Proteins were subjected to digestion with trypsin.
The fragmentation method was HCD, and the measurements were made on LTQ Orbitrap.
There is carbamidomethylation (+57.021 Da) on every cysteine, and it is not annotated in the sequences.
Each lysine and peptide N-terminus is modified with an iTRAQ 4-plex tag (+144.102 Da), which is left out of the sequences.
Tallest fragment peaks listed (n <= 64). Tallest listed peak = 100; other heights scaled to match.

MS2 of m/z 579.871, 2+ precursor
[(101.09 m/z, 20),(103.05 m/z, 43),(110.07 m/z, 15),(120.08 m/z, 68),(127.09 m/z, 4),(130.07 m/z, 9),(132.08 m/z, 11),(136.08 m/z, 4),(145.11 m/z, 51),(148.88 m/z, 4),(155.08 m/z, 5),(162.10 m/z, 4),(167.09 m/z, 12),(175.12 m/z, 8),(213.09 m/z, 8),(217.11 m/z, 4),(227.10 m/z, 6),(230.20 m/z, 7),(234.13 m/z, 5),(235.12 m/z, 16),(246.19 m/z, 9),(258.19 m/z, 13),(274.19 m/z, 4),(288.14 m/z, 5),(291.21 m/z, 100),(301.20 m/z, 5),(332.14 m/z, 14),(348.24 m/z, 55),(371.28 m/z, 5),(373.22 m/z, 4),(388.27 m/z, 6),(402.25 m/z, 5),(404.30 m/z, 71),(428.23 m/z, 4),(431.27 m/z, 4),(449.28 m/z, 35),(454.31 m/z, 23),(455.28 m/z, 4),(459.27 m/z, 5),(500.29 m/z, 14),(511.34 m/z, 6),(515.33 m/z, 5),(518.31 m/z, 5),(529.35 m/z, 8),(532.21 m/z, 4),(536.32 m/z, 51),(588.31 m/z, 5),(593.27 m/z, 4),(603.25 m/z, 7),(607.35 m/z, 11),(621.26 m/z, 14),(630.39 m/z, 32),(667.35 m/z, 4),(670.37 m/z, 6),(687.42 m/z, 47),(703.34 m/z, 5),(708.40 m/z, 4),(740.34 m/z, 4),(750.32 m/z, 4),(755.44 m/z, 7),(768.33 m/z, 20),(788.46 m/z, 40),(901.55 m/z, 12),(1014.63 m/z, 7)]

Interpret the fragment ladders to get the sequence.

With m/z 579.871 and charge 2+, the precursor has a neutral mass of 1157.727 Da.

Starting from water plus a proton (19.018), the y series reads from the C-terminus:
y1 291.21: +272.19 = K(+144.10)
y2 404.30: +113.09 = L/I
y4 630.39: +226.09 = a gap (could be E + P, in either order)
y5 687.42: +57.03 = G
y6 788.46: +101.04 = T
y7 901.55: +113.09 = L/I
Subtracting the last y ion from MH+: 257.18 = L/I with the terminal +144.10

Stepping through the b ions from the N-terminus, beginning from a proton (1.007):
b1 258.19: +257.18 = L/I with the terminal +144.10
b2 371.28: +113.09 = L/I
b4 529.35: +158.07 = a gap (could be A + S, or G + T, in either order)
b6 755.44: +226.09 = a gap (could be E + P, in either order)
Last b -> MH+ - H2O (whole peptide): 385.28 = a gap (could be K(+144.10) + L/I, in either order)

From these steps alone: LLTG[226.09]LK. Read L as L or I.

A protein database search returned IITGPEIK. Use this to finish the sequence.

PE accounts for the 226.09 gap (calc. 226.095).
Whole peptide: calculated 1157.726 Da, measured 1157.727.

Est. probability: 99%
Explained peaks:
  145.11 cleaved tag
  230.20 a1
  258.19 b1
  274.19 y1-NH3
  291.21 y1
  371.28 b2
  404.30 y2
  454.31 b3-H2O
  511.34 b4-H2O
  515.33 y3-H2O
  529.35 b4
  630.39 y4
  687.42 y5
  755.44 b6
  788.46 y6
  901.55 y7